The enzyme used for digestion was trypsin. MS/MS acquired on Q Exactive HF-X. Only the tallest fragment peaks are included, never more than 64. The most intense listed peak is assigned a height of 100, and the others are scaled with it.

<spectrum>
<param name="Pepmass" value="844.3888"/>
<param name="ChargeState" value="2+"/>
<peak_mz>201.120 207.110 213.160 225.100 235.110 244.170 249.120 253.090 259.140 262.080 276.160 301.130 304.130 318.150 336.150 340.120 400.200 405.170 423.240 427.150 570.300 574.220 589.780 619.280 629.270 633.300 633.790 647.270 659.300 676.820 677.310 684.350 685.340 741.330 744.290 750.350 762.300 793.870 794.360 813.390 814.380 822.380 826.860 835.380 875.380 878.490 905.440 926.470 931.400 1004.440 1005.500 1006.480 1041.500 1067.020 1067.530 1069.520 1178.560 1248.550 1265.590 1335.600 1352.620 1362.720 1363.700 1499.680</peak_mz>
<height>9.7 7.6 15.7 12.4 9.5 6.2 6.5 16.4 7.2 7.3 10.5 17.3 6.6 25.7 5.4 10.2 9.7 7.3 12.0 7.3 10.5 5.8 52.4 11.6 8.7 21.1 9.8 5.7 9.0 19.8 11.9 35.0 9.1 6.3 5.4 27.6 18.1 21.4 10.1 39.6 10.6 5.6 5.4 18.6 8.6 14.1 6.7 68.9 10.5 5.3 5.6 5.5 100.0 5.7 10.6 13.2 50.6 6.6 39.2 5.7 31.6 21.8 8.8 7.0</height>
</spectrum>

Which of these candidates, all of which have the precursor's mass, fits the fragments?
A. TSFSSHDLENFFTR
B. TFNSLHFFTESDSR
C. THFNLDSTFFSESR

TSFSSHDLENFFTR, labeled A. Compare the matched b and y ions: 20 for A, 2 for B and 1 for C.

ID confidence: firm
Marked peaks:
423.240 y3
570.300 y4
684.350 y5
813.390 y6
926.470 y7
1041.500 y8
1178.560 y9
589.780 y9^2+
1265.590 y10
633.300 y10^2+
1352.620 y11
676.820 y11^2+
1499.680 y12
750.350 y12^2+
793.870 y13^2+
336.150 b3
647.270 b6
762.300 b7
875.380 b8
1004.440 b9
259.140 y2-NH3
1248.550 y10-NH3
1335.600 y11-NH3
741.330 y12-H2O^2+
318.150 b3-H2O
405.170 b4-H2O
629.270 b6-H2O
744.290 b7-H2O
619.280 a6
835.380 p-H2O^2+
225.100 SH internal
235.110 SF internal